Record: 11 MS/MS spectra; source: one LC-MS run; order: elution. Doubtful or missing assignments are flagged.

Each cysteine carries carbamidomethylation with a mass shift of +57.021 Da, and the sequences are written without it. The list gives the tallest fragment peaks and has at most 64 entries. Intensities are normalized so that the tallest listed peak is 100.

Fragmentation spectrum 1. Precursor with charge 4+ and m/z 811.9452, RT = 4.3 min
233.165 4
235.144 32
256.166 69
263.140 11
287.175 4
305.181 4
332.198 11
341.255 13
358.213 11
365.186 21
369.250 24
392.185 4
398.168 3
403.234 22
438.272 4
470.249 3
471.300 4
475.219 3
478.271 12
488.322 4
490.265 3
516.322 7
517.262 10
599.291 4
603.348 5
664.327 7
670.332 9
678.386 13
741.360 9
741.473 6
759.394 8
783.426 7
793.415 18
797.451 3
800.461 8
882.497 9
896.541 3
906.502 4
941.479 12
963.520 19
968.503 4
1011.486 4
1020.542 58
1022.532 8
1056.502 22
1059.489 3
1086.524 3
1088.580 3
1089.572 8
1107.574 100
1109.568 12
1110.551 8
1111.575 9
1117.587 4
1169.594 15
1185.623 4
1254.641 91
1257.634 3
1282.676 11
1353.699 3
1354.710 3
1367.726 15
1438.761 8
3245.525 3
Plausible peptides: unidentified
Seems to contain ions of: TLLKPDDVM[+15.9949]DGVASM[+15.9949]IHEVGIEAMFPDGTK [z=4] - 305.181 y3 | 517.262 y5 | 664.327 y6 | 783.426 b7 | 882.497 b8

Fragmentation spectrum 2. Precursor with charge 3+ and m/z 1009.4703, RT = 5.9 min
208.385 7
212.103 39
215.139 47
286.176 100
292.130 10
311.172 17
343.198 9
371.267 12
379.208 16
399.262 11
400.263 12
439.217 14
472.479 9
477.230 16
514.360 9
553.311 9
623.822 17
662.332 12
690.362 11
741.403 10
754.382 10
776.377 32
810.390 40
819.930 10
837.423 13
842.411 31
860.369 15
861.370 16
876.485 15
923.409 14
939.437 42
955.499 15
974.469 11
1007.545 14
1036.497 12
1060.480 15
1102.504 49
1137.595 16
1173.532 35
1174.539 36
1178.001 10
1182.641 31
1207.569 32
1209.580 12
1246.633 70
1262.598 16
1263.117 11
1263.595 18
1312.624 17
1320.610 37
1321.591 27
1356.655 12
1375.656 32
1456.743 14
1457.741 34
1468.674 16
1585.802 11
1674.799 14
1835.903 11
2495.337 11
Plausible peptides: {"SLYHNQVLSGFAGSTADAFSLFDM[+15.9949]FER": 0.90}
Matched intensity: 19%
Cleavages seen: 7 of 26
Protein match: ATP-dependent protease subunit HslV (hslV, O25253)
Fragment annotation: 860.369 y6 | 1060.480 y8 | 1207.569 y9 | 1263.595 y23^2+ | 842.411 b7 | 955.499 b8 | 1246.633 b11 | 623.822 b11^2+ | 1356.655 b13-H2O | 861.370 y6 13C

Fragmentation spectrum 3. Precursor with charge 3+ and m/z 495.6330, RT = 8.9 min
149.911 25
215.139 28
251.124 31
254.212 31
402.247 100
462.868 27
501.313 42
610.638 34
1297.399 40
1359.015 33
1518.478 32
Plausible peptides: {"EIGPFILTLVVAGR": 0.60, "something unlisted": 0.40}
Fragment annotation: 402.247 y4 | 501.313 y5 | 215.139 a2

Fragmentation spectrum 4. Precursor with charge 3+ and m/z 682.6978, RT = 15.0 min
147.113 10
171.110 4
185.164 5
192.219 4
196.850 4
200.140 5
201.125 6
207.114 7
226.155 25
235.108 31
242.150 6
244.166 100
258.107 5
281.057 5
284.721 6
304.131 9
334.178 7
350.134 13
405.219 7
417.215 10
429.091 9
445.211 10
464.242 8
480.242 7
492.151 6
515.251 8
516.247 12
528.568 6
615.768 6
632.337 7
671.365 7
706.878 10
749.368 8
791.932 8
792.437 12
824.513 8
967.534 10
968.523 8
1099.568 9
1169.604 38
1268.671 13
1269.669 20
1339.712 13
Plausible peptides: none found

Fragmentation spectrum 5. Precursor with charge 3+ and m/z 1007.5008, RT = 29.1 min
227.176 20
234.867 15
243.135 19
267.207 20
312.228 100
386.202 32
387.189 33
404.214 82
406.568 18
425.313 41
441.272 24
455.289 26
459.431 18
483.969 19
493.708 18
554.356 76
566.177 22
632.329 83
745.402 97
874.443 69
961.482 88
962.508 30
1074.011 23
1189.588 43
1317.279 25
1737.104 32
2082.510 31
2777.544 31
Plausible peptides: no confident match

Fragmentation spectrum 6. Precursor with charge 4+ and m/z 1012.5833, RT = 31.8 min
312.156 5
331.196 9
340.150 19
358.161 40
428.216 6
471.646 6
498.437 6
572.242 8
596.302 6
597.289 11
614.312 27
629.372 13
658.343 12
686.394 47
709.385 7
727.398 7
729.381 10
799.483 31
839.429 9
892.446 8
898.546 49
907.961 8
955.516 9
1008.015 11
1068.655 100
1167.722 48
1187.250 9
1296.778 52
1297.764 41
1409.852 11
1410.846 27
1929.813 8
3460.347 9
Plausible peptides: no reliable match

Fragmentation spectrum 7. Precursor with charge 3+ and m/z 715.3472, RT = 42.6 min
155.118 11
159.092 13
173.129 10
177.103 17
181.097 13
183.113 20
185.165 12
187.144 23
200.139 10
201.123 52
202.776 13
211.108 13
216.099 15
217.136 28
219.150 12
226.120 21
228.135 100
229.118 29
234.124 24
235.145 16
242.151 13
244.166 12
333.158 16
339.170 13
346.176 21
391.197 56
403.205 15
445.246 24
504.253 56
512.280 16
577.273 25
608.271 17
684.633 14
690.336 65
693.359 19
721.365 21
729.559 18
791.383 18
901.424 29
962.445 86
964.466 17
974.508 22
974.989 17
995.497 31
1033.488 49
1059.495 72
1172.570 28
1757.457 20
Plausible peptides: {"ATAGFFVGVNFAGNTWTNNR": 0.90}
Matched intensity: 29%
Cleavages seen: 6 of 19
Fragment annotation: 403.205 y3 | 504.253 y4 | 690.336 y5 | 791.383 y6 | 962.445 y8 | 1033.488 y9 | 226.120 b3-H2O | 577.273 b6-H2O | 333.158 NFA internal | 159.092 Imm-W

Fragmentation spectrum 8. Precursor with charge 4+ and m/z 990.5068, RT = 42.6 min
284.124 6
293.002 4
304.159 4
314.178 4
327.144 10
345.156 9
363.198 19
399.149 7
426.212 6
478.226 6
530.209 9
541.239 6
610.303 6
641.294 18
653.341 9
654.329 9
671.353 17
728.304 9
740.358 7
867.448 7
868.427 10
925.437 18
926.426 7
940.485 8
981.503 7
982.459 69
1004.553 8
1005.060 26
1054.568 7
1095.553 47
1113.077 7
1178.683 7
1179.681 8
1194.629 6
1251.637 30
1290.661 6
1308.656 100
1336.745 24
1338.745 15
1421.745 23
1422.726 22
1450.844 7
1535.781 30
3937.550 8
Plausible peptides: not identified
Seems to contain ions of: GWTVNLGGVLGGQVYDSTR [z=2] - 345.156 b3 | 363.198 y3 | 478.226 y4 | 671.353 b6 | 740.358 y6 | 925.437 y8 | 982.459 y9 | 1054.568 b11 | 1251.637 y12 | 1308.656 y13 | 1421.745 y14 | 1535.781 y15

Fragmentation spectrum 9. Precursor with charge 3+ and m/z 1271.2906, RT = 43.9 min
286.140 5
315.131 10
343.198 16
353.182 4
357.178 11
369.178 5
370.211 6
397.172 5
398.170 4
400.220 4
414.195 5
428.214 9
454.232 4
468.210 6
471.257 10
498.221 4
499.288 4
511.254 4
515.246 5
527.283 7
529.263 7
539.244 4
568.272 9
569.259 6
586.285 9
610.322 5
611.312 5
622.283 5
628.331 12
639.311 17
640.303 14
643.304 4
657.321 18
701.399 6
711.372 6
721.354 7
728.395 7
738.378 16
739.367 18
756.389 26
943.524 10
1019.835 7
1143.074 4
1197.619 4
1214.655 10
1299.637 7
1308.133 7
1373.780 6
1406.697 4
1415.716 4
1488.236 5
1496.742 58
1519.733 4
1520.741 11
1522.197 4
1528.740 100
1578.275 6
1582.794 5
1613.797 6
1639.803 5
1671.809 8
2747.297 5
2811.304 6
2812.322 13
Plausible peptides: {"TQLQDAVPMTLGQEFETYALM[+15.9949]VDRDIEQVLDAR": 0.45, "TQLQDAVPM[+15.9949]TLGQEFETYALMVDRDIEQVLDAR": 0.45}
The site of the modification is ambiguous.
Protein match: Aspartate ammonia-lyase (aspA, P56149)
Fragment annotation for the leading candidate: 701.399 y6 | 943.524 y8 | 1214.655 y10 | 1528.740 y26^2+ | 1578.275 y27^2+ | 1613.797 y28^2+ | 343.198 b3 | 471.257 b4 | 586.285 b5 | 657.321 b6 | 756.389 b7 | 1197.619 y10-NH3 | 1496.742 y26-CH4SO^2+ | 1519.733 y26-H2O^2+ | 454.232 b4-NH3 | 568.272 b5-H2O | 569.259 b5-NH3 | 639.311 b6-H2O | 738.378 b7-H2O | 739.367 b7-NH3 | 728.395 a7 | 286.140 DAV internal | 315.131 QDA internal | 357.178 LQD internal | 370.211 QLQ internal | 400.220 TLGQ internal | 428.214 LQDA internal

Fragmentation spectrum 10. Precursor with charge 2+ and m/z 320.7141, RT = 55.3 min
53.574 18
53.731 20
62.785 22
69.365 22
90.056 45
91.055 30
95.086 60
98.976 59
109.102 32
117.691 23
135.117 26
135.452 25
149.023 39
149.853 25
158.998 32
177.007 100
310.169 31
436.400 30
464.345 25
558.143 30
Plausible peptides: no reliable match

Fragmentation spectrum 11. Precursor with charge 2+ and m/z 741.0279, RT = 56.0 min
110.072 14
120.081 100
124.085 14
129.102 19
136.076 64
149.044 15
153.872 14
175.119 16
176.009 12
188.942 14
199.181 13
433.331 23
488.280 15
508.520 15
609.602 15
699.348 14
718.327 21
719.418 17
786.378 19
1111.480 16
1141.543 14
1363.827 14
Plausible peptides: no peptide assigned

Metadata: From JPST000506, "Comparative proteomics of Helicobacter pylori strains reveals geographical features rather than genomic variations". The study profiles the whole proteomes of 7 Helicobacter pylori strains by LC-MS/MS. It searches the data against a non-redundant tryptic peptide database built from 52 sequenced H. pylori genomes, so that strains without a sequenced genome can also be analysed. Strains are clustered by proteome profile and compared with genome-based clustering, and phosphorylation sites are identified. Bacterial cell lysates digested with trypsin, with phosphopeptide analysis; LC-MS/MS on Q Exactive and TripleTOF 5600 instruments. Experimental condition: organism: Helicobacter pylori. The sample was digested using trypsin.